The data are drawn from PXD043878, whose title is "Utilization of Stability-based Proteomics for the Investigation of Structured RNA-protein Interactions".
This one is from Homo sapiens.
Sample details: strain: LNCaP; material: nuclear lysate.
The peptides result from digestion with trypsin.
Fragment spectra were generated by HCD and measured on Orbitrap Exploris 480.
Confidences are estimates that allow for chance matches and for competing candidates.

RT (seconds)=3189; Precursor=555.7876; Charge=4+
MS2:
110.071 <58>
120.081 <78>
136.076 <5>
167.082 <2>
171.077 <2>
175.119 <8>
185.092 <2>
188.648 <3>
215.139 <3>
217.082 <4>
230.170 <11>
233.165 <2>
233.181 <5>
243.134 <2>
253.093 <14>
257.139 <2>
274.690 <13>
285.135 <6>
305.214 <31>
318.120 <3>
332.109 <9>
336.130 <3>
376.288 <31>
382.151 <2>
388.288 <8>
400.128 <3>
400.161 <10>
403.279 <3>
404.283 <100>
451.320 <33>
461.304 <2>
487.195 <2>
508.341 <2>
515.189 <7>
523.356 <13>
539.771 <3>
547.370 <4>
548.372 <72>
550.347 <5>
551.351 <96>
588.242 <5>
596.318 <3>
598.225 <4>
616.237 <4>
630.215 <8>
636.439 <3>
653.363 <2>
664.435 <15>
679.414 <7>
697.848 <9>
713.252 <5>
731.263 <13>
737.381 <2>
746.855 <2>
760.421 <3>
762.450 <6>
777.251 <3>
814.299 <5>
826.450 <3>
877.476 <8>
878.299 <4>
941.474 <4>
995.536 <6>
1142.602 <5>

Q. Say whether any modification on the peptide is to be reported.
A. Yes. Reportable: a TMTpro tag on the N-terminus, oxidation on M10 and a TMTpro tag on K13.

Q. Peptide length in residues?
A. It has 13 residues.

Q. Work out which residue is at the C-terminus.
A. Lysine, written K.

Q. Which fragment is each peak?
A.
y1: 451.320
y2: 548.372
y2^2: 274.690
y3: 679.414
y4: 826.450
y5: 941.474
y6^2: 539.771
b1: 404.283
b2: 551.351
b3: 664.435
b6: 995.536
b7: 1142.602
b9^2: 697.848
y4-CH4SO: 762.450
y5-CH4SO: 877.476
a1: 376.288
a2: 523.356
a3: 636.439
internal-IT: 215.139
internal-TD: 217.082
internal-HD: 253.093
internal-FH-CO: 257.139
internal-FH: 285.135
internal-TDD: 332.109
internal-HDM(+15.99): 400.128
internal-DFH: 400.161
internal-DDFH: 515.189
immonium H: 110.071
immonium F: 120.081
tag ion: 305.214

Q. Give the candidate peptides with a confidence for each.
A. {"(+304.21)-VFITDDFHDM(+15.99)MPK(+304.21)": 0.95}